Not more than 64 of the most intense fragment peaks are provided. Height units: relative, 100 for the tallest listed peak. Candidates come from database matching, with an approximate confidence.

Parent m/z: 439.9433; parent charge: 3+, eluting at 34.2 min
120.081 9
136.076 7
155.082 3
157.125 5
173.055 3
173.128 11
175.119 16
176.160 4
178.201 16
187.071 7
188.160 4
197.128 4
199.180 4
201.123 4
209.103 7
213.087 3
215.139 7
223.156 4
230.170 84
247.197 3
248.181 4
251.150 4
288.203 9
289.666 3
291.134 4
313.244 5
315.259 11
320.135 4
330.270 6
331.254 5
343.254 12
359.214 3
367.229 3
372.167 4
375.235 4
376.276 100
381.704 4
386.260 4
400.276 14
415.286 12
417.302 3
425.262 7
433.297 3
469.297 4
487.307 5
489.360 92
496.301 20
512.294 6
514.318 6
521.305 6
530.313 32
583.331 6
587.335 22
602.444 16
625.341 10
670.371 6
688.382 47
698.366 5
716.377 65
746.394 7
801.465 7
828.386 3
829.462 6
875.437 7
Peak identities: 376.28 is y1+, 489.36 is y2+, 602.44 is y3+, 415.29 is b2+, 530.31 is b3+, 587.34 is b4+, 716.38 is b5+, 829.46 is b6+, 698.37 is b5-H2O+, 330.27 is a1+, 688.38 is a5+, 801.47 is a6+, 173.06 is internal GD, 187.07 is internal GE, 230.17 is cleaved tag
Sequences that fit:
- K[+229.1629]GDGEILK[+229.1629] | 80%
- [+229.1629]-TGAQELLK[+229.1629] | 10%
More than one peptide fits the precursor and some of the fragments.

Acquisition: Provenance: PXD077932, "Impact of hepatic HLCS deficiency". Taxonomy: Mus musculus. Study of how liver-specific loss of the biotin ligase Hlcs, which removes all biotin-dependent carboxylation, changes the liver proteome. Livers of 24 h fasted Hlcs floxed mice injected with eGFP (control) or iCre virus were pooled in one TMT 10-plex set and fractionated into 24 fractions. The peptides come from proteins digested with trypsin. Spectra were recorded on Orbitrap Fusion Lumos using HCD fragmentation.